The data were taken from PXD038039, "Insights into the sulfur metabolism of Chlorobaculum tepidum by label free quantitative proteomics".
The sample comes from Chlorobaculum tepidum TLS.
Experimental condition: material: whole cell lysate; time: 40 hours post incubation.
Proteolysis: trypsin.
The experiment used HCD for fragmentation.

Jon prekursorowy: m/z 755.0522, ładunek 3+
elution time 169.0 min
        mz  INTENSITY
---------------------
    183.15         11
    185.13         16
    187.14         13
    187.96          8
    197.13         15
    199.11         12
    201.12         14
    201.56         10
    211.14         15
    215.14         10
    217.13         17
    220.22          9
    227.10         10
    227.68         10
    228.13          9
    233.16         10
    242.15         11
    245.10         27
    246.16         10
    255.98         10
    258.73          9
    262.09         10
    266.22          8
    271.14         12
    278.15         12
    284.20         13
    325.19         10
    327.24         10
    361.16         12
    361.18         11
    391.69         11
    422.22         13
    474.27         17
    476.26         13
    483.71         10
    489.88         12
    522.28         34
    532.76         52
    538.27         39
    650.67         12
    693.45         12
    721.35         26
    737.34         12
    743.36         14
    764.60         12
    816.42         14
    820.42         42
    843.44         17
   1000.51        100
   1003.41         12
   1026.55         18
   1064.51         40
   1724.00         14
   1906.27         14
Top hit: LAGLLNNM[Oxidation]VASVPM[Oxidation]VMNAVMR
Confidence: probable, 90%
Modified residues: oxidation on M8 and oxidation on M14
Elemental formula: C95H167N27O28S4
Share of listed intensity explained: 37%
Cleavages seen: 7 of 20
From protein: Large ribosomal subunit protein uL10 (rplJ, Q8KG17)
Protein's organism: Chlorobaculum tepidum
Precursor neutral mass: 2262.135 Da
Assignments: 476.26 (y4+), 721.35 (y6+ +MN), 820.42 (y7+ +V), 1064.51 (y9+ +PM[Oxidation]), 532.76 (y9++), 185.13 (b2+ +LA), 242.15 (b3+ +G), 843.44 (b8+), 1000.51 (y9-CH4SO+), 284.20 (int(GLL)), 361.16 (int(NM[Oxidation]V))